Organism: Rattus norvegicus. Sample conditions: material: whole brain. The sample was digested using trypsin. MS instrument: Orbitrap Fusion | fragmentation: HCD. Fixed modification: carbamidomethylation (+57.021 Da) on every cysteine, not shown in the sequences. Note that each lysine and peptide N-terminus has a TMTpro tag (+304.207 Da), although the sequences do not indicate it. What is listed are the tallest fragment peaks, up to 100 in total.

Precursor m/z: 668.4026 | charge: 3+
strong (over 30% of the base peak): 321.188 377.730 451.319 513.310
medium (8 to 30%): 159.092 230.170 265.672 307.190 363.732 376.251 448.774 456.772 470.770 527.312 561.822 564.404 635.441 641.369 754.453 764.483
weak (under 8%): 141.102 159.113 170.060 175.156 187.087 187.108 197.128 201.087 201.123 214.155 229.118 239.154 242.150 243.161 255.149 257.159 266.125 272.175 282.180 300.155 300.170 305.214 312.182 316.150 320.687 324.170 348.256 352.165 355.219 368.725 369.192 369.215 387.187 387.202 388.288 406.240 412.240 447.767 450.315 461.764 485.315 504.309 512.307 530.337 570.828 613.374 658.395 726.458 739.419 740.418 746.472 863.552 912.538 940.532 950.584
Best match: AHQLWLSVEALK, probability 99%
Mods: only the fixed ones; Monoisotopic mass: 2002.1861 Da; Precursor mass error: -0.1 ppm; Matched intensity: 79%; Organism: Rattus norvegicus; Observed mass: 2002.186 Da; Residues the ladder does not order: none
Identified fragments: imm(W) = 159.092, internal SV-CO = 159.113, internal SV = 187.108, internal EA = 201.087, internal LS = 201.123, internal QL-CO = 214.155, internal VE = 229.118, internal QL = 242.150, b2++ = 257.159, internal HQ = 266.125, internal LW-CO = 272.175, internal VEA = 300.155, internal LW = 300.170, cleaved tag = 305.214, b3-H2O++ = 312.182, internal SVE = 316.150, b3++ = 321.188, a1+ = 348.256, b4-H2O++ = 368.725, internal WLS-H2O = 369.192, b4-NH3++ = 369.215, b1+ = 376.251, b4++ = 377.730, internal SVEA = 387.187, internal WLS = 387.202, y1+ = 451.319, b5-H2O++ = 461.764, b5++ = 470.770, a2+ = 485.315, b2+ = 513.310, b6++ = 527.312, b7-H2O++ = 561.822, y2+ = 564.404, b7++ = 570.828, a3+ = 613.374, y3+ = 635.441, b3+ = 641.369, a4+ = 726.458, y4-H2O+ = 746.472, b4+ = 754.453, y4+ = 764.483, y5+ = 863.552, a5+ = 912.538, b5+ = 940.532, y6+ = 950.584